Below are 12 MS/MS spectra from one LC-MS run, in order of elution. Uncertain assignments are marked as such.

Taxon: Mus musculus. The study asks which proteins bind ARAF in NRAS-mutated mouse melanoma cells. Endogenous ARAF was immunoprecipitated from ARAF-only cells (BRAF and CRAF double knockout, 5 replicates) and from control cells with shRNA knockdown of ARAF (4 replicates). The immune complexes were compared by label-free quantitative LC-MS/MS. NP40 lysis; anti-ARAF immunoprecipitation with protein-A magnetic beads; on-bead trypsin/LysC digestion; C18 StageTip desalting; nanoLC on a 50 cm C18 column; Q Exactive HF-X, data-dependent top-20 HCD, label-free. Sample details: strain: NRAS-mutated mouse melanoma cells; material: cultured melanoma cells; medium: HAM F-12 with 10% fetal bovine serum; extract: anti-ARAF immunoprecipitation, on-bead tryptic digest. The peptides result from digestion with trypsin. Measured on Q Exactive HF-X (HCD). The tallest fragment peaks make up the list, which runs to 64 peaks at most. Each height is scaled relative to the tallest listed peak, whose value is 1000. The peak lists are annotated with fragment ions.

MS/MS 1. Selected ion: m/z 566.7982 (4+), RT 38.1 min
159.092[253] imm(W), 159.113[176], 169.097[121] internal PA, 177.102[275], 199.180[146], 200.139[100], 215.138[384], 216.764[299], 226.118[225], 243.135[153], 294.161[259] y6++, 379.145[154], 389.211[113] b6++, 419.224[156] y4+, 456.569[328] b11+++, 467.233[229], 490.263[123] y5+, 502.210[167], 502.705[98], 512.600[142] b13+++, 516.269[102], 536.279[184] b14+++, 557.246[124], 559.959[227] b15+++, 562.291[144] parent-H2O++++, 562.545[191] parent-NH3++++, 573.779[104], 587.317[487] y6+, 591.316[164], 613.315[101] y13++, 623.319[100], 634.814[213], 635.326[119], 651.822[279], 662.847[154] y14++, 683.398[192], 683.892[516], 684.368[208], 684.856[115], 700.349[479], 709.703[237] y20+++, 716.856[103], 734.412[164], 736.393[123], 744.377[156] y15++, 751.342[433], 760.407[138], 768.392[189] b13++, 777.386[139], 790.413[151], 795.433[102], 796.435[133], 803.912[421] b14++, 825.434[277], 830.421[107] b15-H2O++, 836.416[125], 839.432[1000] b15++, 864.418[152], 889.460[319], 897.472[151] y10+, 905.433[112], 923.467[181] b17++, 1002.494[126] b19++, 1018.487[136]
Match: HSRPIWYVGRDPAAAPATGNK
Estimated probability: 0.99
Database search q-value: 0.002; Peptide ends: one end was not made by the enzyme

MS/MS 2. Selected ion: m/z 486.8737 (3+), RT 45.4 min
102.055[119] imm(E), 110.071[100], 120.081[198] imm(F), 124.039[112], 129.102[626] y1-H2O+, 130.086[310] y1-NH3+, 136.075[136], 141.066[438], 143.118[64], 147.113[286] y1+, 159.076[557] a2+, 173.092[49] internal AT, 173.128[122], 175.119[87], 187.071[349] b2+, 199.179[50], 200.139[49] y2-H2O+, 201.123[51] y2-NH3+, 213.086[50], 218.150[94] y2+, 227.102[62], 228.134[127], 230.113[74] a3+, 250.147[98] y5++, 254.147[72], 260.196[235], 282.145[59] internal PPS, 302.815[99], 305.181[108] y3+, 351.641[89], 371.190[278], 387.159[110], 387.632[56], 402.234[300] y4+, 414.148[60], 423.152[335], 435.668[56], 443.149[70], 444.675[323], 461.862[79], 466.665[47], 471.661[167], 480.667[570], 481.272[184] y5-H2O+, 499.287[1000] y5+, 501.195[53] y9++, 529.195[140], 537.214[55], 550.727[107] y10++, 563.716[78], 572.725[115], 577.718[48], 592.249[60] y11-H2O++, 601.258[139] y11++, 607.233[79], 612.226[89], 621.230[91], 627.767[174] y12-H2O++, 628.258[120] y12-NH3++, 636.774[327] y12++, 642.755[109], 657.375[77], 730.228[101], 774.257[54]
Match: GEATVSFDDPPSAK and a calcium ion in place of two protons (+37.947 Da), position not fixed by the fragments
Estimated probability: 0.90

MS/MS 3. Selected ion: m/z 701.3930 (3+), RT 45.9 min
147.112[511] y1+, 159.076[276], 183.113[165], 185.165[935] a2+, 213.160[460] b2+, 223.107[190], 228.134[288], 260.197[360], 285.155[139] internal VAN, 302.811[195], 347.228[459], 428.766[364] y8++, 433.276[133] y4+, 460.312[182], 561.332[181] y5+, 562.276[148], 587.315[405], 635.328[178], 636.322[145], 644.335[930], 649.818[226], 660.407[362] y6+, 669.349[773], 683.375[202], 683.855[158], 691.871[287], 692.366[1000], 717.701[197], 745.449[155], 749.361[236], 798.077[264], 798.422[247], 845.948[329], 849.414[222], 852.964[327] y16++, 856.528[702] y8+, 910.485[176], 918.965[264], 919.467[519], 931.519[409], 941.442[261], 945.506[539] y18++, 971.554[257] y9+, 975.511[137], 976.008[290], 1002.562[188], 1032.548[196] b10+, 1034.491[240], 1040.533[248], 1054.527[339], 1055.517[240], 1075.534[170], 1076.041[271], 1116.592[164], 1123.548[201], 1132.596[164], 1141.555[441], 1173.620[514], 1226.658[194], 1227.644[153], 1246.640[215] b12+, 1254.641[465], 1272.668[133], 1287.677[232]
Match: LVANPSHLEAVDPVVQGKTK
Estimated probability: 0.90
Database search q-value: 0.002; Peptide ends: one end was not made by the enzyme

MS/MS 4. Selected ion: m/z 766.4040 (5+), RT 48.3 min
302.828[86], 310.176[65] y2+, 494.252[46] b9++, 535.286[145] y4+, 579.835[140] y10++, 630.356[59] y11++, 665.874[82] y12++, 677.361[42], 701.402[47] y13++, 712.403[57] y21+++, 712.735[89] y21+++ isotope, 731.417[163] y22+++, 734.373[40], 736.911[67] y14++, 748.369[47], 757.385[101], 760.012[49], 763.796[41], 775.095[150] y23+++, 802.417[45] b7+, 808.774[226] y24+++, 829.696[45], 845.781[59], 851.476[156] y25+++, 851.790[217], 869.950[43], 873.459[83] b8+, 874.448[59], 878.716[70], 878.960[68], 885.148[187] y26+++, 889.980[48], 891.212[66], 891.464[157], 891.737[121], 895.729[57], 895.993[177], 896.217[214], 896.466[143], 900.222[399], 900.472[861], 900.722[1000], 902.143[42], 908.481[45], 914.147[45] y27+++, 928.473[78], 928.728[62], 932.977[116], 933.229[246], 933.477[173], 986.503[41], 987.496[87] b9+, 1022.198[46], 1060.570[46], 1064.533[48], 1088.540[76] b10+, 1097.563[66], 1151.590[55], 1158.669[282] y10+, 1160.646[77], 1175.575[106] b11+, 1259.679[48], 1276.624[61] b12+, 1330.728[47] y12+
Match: VMSTQRVANTSTQTMGPR[Dimethyl]PAAAAAAATPAVRTVPQYK
Estimated probability: 0.30

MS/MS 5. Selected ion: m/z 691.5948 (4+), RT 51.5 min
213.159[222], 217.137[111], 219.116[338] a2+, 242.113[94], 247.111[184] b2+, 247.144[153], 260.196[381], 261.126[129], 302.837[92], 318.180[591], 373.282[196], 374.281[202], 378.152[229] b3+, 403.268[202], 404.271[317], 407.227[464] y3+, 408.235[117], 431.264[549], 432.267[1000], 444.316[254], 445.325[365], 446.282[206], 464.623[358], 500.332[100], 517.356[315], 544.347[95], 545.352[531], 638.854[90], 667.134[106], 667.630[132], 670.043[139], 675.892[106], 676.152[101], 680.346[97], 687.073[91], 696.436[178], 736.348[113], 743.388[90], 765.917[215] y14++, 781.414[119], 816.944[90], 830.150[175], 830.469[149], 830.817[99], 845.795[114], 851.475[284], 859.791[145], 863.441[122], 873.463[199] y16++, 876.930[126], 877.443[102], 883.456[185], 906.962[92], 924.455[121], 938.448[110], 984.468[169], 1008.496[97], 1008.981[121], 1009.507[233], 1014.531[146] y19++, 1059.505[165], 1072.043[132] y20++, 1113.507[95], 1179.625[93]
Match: M[Oxidation]VMIQ[Deamidated]DGPQNTGADKPLRITGDPYK selected as M+1
Estimated probability: 0.45
Close rivals: M[Oxidation]VMIQDGPQNTGADKPLRITGDPYK selected as M+2 (confidence 0.25); MVM[Oxidation]IQDGPQNTGADKPLRITGDPYK selected as M+2 (confidence 0.05)

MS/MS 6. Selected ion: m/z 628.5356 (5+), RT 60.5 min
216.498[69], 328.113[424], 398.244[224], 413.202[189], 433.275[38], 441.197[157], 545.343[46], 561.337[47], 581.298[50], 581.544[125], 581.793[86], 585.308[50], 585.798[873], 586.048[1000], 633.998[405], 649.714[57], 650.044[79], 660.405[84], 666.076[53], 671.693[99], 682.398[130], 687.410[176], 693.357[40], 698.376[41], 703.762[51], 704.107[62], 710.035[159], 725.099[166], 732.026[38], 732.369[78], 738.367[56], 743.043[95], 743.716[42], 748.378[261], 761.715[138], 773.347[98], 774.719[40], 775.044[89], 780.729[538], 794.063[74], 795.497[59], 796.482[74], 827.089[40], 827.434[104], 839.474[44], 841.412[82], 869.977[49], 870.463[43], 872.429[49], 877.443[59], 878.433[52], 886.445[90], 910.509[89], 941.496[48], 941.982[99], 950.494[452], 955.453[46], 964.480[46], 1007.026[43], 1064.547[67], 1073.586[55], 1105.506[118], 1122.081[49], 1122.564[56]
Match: unknown

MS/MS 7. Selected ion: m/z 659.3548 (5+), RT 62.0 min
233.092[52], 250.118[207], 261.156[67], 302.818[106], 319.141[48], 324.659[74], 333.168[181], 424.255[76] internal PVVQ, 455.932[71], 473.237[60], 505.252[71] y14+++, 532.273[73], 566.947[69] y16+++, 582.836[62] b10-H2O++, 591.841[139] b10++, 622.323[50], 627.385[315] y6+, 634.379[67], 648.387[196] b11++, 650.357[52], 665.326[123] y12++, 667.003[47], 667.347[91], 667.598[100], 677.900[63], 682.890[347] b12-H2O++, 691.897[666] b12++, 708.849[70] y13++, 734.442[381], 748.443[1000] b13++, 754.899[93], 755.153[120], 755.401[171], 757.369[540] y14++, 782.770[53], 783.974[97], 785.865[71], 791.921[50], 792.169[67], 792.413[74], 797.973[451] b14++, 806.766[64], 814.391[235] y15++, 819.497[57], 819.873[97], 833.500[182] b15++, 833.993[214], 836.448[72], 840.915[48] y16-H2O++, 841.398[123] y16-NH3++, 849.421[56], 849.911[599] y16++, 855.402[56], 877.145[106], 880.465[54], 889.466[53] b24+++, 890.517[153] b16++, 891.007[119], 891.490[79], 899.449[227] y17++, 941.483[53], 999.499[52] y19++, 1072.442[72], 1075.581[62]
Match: INRVTNRNITLSLVANPSHLEAVDPVVQGK + a calcium ion in place of two protons (+37.947 Da) (site open)
Estimated probability: 0.40

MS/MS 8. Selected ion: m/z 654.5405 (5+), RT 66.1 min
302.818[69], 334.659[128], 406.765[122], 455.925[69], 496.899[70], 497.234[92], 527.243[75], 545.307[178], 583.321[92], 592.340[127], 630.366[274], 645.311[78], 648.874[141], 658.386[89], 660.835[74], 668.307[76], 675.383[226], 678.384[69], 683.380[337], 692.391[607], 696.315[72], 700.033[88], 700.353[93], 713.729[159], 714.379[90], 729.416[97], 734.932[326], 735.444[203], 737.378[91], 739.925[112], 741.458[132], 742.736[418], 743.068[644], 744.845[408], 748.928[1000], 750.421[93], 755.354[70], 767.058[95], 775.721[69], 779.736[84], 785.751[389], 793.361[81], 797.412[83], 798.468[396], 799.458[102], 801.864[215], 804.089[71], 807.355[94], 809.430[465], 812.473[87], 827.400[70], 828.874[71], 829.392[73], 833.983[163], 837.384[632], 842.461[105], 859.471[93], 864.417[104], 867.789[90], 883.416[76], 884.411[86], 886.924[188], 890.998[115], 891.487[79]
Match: unidentified

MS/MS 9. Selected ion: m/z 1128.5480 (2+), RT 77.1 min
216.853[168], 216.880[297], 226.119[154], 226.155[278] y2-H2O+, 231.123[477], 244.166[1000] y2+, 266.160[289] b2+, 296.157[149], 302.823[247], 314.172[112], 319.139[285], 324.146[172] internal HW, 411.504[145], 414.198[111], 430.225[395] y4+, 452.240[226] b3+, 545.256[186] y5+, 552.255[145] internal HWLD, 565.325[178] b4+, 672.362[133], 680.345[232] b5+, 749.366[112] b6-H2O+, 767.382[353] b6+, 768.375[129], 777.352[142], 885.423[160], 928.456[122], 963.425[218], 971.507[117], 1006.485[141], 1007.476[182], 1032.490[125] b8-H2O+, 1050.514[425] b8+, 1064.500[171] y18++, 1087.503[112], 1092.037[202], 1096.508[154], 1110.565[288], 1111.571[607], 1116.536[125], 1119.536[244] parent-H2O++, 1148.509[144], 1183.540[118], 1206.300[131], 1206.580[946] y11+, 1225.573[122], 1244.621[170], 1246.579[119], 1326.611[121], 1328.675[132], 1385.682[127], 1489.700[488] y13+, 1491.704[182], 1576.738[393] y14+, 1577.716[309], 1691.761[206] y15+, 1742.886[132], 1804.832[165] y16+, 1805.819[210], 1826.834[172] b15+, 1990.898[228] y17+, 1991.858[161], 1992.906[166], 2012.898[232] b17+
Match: KHWLDSPWPGFFNVDGEPK
Estimated probability: 0.99
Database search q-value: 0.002; Peptide ends: one end was not made by the enzyme

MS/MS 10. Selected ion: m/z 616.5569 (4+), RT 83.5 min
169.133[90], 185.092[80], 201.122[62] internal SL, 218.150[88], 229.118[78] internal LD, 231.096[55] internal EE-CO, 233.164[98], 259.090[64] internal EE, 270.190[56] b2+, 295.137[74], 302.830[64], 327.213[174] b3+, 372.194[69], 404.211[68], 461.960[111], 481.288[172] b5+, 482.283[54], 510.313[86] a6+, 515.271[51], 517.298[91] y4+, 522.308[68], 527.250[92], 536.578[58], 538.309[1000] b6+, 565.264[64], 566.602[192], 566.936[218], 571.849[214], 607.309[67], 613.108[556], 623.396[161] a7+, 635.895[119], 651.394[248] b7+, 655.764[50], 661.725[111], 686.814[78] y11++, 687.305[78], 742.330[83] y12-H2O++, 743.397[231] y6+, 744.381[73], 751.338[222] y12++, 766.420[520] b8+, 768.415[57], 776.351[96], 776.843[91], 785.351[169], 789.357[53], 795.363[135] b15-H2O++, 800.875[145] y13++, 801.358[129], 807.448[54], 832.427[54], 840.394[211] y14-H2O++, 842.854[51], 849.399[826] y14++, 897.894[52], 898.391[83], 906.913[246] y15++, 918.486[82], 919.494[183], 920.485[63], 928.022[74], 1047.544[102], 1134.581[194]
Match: RLGPGGLDPVEVYESLPEELQK + a calcium ion in place of two protons (+37.947 Da) (site open)
Estimated probability: 0.90

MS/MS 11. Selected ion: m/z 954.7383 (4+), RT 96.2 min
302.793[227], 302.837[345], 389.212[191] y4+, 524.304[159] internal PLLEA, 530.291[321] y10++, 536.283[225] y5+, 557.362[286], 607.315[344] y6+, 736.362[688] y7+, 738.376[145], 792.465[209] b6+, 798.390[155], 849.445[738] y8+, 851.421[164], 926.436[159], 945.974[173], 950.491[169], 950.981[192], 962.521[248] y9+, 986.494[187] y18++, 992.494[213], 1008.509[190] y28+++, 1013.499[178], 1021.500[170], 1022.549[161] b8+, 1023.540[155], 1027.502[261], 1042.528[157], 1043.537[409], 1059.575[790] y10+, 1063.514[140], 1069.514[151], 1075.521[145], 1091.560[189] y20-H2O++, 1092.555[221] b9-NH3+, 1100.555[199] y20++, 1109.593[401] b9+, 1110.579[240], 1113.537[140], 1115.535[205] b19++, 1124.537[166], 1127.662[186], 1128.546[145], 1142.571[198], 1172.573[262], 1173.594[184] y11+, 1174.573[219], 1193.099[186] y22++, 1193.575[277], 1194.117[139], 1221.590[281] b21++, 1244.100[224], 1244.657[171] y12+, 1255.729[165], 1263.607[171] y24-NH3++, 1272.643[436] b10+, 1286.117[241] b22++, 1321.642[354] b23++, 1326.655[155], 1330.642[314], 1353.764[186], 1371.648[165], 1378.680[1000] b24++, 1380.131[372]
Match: FVLRYLTESYGTGQDIDDRIVEANPLLEAFGNAK selected as M+1
Estimated probability: 0.99
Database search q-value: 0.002

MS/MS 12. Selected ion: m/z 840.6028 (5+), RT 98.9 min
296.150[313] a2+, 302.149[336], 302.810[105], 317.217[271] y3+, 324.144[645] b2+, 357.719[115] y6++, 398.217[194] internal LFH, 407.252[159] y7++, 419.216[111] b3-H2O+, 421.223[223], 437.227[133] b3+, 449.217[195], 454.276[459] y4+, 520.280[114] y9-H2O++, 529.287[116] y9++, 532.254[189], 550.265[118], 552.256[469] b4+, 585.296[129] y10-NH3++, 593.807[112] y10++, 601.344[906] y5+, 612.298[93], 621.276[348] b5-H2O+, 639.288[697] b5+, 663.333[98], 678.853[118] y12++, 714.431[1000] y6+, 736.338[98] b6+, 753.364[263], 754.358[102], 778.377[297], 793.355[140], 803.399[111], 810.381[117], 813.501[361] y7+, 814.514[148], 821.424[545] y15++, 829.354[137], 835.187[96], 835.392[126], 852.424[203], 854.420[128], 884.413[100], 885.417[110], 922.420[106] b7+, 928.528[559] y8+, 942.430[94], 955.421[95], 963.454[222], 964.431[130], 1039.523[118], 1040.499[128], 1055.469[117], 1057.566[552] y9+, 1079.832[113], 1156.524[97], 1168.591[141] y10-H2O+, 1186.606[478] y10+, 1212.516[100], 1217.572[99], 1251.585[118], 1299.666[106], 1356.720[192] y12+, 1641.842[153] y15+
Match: HWLDSPWP[Oxidation]GFFTLD[Dehydrated]GQPRSMTCPSTGLEEDVLFHIGK
Estimated probability: 0.40
Close rivals: HWLDSPWPGFFTLD[Dehydrated]GQPRSM[Oxidation]TCPSTGLEEDVLFHIGK (confidence 0.20); HWLDSPWPGFFT[Dehydrated]LDGQPRSM[Oxidation]TCPSTGLEEDVLFHIGK (confidence 0.10); HWLDSPWPGFFTLDGQPRSM[Oxidation]T[Dehydrated]CPSTGLEEDVLFHIGK (confidence 0.05)
Positional isomers that this scan does not fully resolve.